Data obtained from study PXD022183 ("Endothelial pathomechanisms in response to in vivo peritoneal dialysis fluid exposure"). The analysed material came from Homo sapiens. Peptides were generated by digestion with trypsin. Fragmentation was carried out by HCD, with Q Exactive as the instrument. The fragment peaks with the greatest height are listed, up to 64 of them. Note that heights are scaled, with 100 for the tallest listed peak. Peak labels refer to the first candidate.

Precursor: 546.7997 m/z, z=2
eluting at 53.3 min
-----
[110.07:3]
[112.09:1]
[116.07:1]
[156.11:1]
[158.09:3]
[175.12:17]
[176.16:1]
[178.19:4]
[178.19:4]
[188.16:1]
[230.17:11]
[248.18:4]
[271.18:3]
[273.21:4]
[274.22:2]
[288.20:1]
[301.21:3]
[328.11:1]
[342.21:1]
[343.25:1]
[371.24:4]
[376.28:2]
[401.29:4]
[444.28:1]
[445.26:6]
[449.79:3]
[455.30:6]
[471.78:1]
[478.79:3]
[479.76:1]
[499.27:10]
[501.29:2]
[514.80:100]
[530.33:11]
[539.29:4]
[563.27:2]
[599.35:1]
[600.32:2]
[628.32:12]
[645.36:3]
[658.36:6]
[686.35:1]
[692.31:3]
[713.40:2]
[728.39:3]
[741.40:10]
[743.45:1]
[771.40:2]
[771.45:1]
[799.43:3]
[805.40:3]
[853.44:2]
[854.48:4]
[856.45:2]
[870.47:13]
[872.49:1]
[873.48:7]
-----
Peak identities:
* 514.80 = p-CH4SO++
* 175.12 = y1
* 628.32 = b4-CH4SO
* 230.17 = tag ion
* 530.33 = y4
* 499.27 = b3-CH4SO
* 741.40 = b5-CH4SO
* 401.29 = y3
* 854.48 = b6-CH4SO
* 273.21 = a1
* 158.09 = y1-NH3
* 692.31 = b4
* 271.18 = y2-NH3
* 301.21 = b1
* 645.36 = y5
* 728.39 = y6-CH4SO
* 805.40 = b5
* 563.27 = b3
* 288.20 = y2
* 112.09 = imm(R-NH3)
Peptide: (+229.16)-AM(+15.99)DELLR
Certainty: confident
Chemical formula: C43[13C]4H82N11[15N]O15S
Precursor error: +0.1 ppm
Share of listed intensity explained: 67%
Cleavages seen: 6 of 6
Order not fixed by the main ion series: none